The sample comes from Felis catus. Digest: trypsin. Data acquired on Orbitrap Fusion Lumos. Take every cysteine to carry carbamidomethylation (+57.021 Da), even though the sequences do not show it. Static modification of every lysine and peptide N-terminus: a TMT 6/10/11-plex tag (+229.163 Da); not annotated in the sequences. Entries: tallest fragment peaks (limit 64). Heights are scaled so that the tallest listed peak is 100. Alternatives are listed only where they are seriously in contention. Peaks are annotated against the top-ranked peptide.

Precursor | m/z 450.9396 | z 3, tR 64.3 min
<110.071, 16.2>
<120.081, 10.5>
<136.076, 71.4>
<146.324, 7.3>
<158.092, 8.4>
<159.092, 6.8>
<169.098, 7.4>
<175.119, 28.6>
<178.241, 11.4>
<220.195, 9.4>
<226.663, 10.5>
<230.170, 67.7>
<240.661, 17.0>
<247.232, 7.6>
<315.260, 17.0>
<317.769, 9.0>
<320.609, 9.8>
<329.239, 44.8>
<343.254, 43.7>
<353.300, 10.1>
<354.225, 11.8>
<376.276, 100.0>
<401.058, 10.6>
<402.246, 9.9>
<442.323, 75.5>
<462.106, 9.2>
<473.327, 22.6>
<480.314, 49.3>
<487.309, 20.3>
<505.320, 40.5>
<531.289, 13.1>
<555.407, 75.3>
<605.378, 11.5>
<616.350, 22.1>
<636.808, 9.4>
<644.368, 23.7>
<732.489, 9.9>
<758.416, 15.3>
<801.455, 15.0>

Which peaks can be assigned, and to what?
  175.119 y1 +R
  402.246 y3 +NL
  531.289 y4 +E
  644.368 y5 +I
  758.416 y6 +N
  343.254 b1 +L
  480.314 b2 +H
  240.661 b2 2+
  354.225 b4 2+ +IN
  158.092 y1-NH3
  315.260 a1
  110.071 H immonium
  230.170 cleaved tag

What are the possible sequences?
LHINIENLR - confident

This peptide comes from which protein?
FHA domain-containing protein (SLMAP, A0ABI7ZV68), residues 572 to 580.

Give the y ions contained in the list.
y1, y3, y4, y5 and y6.

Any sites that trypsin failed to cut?
Missed sites: 0.